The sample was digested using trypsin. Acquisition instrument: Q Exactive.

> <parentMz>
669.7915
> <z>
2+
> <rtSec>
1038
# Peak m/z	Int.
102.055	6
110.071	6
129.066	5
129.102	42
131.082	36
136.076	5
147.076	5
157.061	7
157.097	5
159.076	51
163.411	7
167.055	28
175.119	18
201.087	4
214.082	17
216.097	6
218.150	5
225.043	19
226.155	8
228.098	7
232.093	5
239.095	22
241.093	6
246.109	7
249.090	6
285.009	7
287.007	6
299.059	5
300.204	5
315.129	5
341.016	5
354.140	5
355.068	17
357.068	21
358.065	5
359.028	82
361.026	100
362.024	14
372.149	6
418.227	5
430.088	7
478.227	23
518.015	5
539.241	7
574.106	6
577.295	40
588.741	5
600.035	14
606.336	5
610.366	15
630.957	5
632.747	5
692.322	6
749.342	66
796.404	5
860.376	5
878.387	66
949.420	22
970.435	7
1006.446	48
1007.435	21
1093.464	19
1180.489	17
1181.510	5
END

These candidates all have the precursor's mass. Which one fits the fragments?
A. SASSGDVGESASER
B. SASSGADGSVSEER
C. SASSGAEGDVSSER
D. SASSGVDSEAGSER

Answer: C
b and y ion matches: 7 for A, 8 for B, 10 for C and 7 for D.

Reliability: 99%
Interpreted peaks: 102.055 [immonium E] | 129.066 [int GA] | 131.082 [a2] | 159.076 [b2] | 175.119 [y1] | 201.087 [int AE] | 214.082 [int SSG-18] | 216.097 [int SGA] | 228.098 [b3-18] | 232.093 [int SSG] | 246.109 [b3] | 315.129 [b4-18] | 372.149 [b5-18] | 478.227 [y4] | 577.295 [y5] | 692.322 [y6] | 749.342 [y7] | 860.376 [y8-18] | 878.387 [y8] | 949.420 [y9] | 1006.446 [y10]